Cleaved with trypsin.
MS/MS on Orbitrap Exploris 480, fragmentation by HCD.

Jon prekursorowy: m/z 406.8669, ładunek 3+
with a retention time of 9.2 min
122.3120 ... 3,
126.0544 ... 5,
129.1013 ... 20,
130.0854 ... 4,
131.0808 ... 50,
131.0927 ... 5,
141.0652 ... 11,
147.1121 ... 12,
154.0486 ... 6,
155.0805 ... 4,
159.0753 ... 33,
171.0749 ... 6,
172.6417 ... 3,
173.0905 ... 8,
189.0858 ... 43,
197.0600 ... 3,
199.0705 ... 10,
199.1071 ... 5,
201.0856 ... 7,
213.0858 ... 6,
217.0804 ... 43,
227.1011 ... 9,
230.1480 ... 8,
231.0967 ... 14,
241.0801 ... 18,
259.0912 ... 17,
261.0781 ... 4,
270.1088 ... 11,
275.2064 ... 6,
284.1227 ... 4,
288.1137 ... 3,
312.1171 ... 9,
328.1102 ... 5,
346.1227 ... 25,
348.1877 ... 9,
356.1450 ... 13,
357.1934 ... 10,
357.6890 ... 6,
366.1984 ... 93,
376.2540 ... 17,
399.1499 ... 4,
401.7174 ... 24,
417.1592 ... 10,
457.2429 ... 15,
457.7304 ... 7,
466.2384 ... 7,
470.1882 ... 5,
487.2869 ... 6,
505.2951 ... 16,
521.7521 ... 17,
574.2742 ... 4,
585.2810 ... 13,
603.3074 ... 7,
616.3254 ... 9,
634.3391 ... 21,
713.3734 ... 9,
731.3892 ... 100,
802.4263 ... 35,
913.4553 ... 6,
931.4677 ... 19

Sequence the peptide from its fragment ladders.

Charge 3+ and m/z 406.8669 put the neutral mass of the precursor at 1217.579 Da.

Here is the y series, read from the C-terminus and starting from water plus a proton (19.018):
y1 147.1121: +128.0943 = K
y2 275.2064: +128.0943 = K
y3 376.2540: +101.0476 = T
y4 505.2951: +129.0411 = E
y5 634.3391: +129.0440 = E
y6 731.3892: +97.0501 = P
y7 802.4263: +71.0371 = A
y8 931.4677: +129.0414 = E
MH+ minus the last y ion: 287.12 = a gap (could be T + W, in either order)

b series from the N-terminal end, starting value H+ (1.007):
b2 159.0753: +158.0680 = a gap (could be A + S, or G + T, in either order)
b3 288.1137: +129.0384 = E
b4 417.1592: +129.0455 = E

Together the steps give [gap 158.0680]EEAPEETKK, with each open stretch written as its mass.

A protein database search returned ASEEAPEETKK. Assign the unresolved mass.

AS weighs 158.069, for the gap of 158.0680.
Whole peptide: calculated 1217.578 Da, measured 1217.579.

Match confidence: high
Assignments: 731.3892: y6, 366.1984: y6^2+, 131.0808: a2, 189.0858: SE-CO internal, 217.0804: SE internal, 802.4263: y7, 159.0753: b2, 346.1227: SEE internal, 401.7174: y7^2+, 634.3391: y5, 129.1013: y1-H2O, 931.4677: y8, 241.0801: EE-H2O internal, 259.0912: EE internal, 521.7521: y9-H2O^2+, 376.2540: y3, 505.2951: y4, 231.0967: ET internal, 356.1450: PEE internal, 585.2810: PEETK internal, 147.1121: y1, 141.0652: b2-H2O, 270.1088: b3-H2O, 357.1934: y6-H2O^2+, 199.0705: SE-H2O internal, 417.1592: b4, 227.1011: PE internal, 616.3254: y5-H2O, 713.3734: y6-H2O, 230.1480: TK internal, 173.0905: EA-CO internal, 466.2384: y8^2+, 201.0856: EA internal, 357.6890: y6-NH3^2+, 487.2869: y4-H2O, 913.4553: y8-H2O, 275.2064: y2, 213.0858: ET-H2O internal, 199.1071: PE-CO internal, 328.1102: SEE-H2O internal, 470.1882: b5-H2O, 130.0854: y1-NH3, 399.1499: b4-H2O, 574.2742: y10^2+, 288.1137: b3